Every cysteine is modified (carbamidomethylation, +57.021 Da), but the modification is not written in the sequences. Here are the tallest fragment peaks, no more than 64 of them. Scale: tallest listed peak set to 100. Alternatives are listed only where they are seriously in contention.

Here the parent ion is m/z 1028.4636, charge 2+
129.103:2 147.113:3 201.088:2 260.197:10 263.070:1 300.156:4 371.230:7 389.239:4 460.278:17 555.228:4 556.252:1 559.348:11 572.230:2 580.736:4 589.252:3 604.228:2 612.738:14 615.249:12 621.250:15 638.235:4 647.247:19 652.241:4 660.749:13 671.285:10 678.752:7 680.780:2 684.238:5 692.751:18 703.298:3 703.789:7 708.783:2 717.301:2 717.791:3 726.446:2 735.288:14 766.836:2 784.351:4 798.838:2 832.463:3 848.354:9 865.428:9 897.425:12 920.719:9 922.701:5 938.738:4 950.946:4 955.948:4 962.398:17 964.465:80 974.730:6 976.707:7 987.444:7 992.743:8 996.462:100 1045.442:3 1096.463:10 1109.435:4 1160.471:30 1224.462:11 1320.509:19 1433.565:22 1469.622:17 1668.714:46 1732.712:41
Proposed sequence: M(ox)DNSRDLNM(ox)DCIVAEIK
ID confidence: very strong
Formula: C81H138N24O32S3
Monoisotopic mass: 2054.9071 Da
Precursor mass error: +2.7 ppm
Share of listed intensity explained: 42%
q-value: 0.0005
Stretches of unproven order: M1-D2, N3-L7
What each peak is: {"147.113": "y1 +K", "260.197": "y2 +I", "389.239": "y3 +E", "460.278": "y4 +A", "559.348": "y5 +V", "832.463": "y7 +CI", "897.425": "y15²⁺", "263.070": "b2 +M(ox)D", "848.354": "b7", "962.398": "b8 +N", "1109.435": "b9 +M(ox)", "555.228": "b9²⁺", "1224.462": "b10 +D", "612.738": "b10²⁺", "692.751": "b11²⁺ +C", "798.838": "b13²⁺ +IV", "129.103": "y1-H2O", "371.230": "y3-H2O", "865.428": "y15-CH4SO²⁺", "556.252": "b5-CH4SO", "1045.442": "b9-CH4SO", "1160.471": "b10-CH4SO", "604.228": "b10-NH3²⁺", "684.238": "b11-NH3²⁺", "996.462": "p-CH4SO²⁺", "300.156": "int VAE"}

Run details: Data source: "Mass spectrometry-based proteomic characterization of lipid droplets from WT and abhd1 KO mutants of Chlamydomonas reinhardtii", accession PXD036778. The sample under study is from Chlamydomonas reinhardtii. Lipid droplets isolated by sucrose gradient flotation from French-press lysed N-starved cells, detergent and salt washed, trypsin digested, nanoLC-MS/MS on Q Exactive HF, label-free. Sample conditions: material: isolated lipid droplets; treatment: nitrogen starvation; genotype: abhd1-1 knockout. Protease for the digest: trypsin. The instrument in this experiment was Q Exactive HF.